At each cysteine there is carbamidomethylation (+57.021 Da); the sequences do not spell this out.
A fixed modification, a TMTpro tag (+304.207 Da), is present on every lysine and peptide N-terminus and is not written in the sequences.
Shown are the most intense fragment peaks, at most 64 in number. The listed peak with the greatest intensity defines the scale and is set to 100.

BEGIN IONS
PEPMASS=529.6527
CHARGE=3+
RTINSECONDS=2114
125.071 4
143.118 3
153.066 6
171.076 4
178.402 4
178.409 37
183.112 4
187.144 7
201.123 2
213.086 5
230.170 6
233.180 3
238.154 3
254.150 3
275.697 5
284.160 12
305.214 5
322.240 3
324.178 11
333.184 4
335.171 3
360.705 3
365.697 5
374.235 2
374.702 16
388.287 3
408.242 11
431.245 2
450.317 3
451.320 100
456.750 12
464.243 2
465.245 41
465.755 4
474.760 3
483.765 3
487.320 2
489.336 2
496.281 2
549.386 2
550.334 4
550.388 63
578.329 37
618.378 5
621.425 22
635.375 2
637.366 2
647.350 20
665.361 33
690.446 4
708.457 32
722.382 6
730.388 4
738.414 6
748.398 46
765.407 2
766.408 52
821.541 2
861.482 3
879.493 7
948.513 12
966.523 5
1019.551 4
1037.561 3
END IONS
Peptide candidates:
- CLSTLSAVK (confidence 99%)
Calculated monoisotopic mass: 1585.9359 Da; Error: +0.3 ppm; Bond coverage: 8 of 8; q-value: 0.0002; From protein: Nuclear exosome regulator NRDE2 (NRDE2, Q9H7Z3); Position in protein: 444-452; Species: Homo sapiens; Order not fixed by the main ion series: none
Fragment matches: internal-LS-H2O (183.112), internal-LS (201.123), y2++ (275.697), cleaved tag (305.214), y1 (451.320), b1 (465.245), a2 (550.334), y2 (550.388), b2 (578.329), y3 (621.425), a3 (637.366), b3-H2O (647.350), b3 (665.361), y4-H2O (690.446), y4 (708.457), a4 (738.414), b4-H2O (748.398), b4 (766.408), y5 (821.541), b5-H2O (861.482), b5 (879.493), b6-H2O (948.513), b6 (966.523), b7-H2O (1019.551), b7 (1037.561)

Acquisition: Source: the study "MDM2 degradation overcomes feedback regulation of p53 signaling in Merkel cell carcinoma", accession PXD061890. The sample was sourced from Homo sapiens. Peptides were generated by digestion with trypsin. Mass spectrometer: Orbitrap Fusion Lumos. Fragmentation method: HCD.